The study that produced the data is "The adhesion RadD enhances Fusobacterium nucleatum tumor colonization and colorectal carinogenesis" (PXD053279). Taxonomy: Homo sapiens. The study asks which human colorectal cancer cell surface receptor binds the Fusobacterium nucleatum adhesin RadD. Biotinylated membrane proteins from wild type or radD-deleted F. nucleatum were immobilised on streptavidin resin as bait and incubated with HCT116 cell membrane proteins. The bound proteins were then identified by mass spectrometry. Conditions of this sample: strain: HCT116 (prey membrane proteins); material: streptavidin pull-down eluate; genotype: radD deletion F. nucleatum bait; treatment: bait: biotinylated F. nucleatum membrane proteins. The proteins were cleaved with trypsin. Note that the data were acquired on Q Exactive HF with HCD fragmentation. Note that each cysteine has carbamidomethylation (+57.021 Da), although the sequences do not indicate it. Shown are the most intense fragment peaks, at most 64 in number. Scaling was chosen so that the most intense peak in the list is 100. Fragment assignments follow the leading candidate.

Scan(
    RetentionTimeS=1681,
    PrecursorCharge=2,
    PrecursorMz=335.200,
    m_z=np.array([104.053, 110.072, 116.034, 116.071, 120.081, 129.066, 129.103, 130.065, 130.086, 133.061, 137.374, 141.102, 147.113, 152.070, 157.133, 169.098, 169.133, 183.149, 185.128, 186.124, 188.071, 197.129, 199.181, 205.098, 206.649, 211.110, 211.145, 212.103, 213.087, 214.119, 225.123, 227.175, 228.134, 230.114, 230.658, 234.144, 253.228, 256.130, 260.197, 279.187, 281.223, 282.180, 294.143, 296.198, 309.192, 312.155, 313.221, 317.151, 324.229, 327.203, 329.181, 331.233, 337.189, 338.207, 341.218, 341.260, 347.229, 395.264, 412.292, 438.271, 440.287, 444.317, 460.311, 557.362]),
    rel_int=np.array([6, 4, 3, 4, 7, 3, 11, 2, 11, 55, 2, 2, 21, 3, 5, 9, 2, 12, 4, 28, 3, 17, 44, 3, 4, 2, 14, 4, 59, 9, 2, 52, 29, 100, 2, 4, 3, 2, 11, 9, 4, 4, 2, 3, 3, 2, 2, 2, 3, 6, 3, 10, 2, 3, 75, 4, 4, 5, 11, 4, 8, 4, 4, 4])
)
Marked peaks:
m/z 147.113: y1
m/z 341.218: y3
m/z 440.287: y4
m/z 129.066: b2
m/z 230.114: b3
m/z 329.181: b4
m/z 129.103: y1-H2O
m/z 130.086: y1-NH3
m/z 212.103: b3-H2O
Best candidate: GATVPPK (confidence 35%)